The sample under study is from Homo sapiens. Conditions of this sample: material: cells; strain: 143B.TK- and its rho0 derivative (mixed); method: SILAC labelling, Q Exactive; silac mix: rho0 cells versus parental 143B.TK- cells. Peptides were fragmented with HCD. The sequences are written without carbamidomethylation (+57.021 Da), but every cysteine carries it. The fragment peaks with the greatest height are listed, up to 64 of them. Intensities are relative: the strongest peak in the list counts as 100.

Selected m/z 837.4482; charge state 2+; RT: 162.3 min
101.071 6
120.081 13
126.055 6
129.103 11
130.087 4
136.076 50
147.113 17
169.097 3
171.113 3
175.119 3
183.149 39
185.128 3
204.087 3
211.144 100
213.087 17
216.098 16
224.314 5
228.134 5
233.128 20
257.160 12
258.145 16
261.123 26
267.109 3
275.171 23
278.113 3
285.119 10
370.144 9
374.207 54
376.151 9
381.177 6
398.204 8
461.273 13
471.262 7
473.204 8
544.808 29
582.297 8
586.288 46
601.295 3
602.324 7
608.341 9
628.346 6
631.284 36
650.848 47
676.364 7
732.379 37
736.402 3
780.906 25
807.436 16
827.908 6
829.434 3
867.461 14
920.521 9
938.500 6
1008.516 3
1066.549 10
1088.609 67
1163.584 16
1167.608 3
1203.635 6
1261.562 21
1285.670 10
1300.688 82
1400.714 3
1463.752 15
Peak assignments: 147.113 = y1 +K, 275.171 = y2 +Q, 461.273 = y4 +SV, 608.341 = y5 +F, 736.402 = y6 +Q, 807.436 = y7 +A, 920.521 = y8 +I, 1088.609 = y10 +PA, 544.808 = y10++, 1203.635 = y11 +D, 602.324 = y11++, 1300.688 = y12 +P, 650.848 = y12++, 1463.752 = y13 +Y, 732.379 = y13++, 780.906 = y14++ +P, 211.144 = b2 +LP, 374.207 = b3 +Y, 471.262 = b4 +P, 586.288 = b5 +D, 867.461 = b8 +PAI, 938.500 = b9 +A, 1066.549 = b10 +Q, 129.103 = y1-H2O, 130.087 = y1-NH3, 257.160 = y2-H2O, 258.145 = y2-NH3, 183.149 = a2, 169.097 = int. PA, 185.128 = int. AI, 213.087 = int. PD, 228.134 = int. VQ, 233.128 = int. PY-CO, 261.123 = int. PY, 376.151 = int. YPD, 381.177 = int. PDPA, 473.204 = int. PYPD, 628.346 = int. PAIAQF, 101.071 = imm. Q, 120.081 = imm. F, 136.076 = imm. Y
Peptide: LPYPDPAIAQFSVQK (0.99)
PTMs: none | Calculated mass: 1672.8825 Da | Precursor error: -0.4 ppm | Bond coverage: 12 of 14 | From protein: Heat shock 70 kDa protein 4 (HSPA4, P34932) | Taxon: Homo sapiens | Neutral mass: 1672.882 Da